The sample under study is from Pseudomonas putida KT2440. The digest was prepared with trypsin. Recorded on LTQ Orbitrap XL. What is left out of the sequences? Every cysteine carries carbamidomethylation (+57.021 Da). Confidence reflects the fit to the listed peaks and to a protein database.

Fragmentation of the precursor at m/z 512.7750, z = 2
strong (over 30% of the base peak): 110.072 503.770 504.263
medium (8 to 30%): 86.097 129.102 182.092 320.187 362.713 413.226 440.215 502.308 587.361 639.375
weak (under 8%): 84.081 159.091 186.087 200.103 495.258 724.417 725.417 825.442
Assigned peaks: 502.31 y4, 320.19 y5^2, 825.44 y6, 413.23 y6^2, 200.10 b2, 129.10 y1-H2O, 182.09 b2-H2O, 503.77 prec-H2O^2, 504.26 prec-NH3^2, 84.08 imm. K-NH3, 110.07 imm. H, 159.09 imm. W
Proposed sequence: QAWHAQRK, 90%
Modifications: none | Theoretical neutral mass: 1023.5362 Da | Matched intensity: 74% | Bond coverage: 3 of 7 | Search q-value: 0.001 | Source protein: Ribosomal RNA large subunit methyltransferase F (rlmF, Q88P77) | Protein positions: 307-314 | Observed mass: 1023.535 Da | Order taken from the database: Q1-A2, A5-K8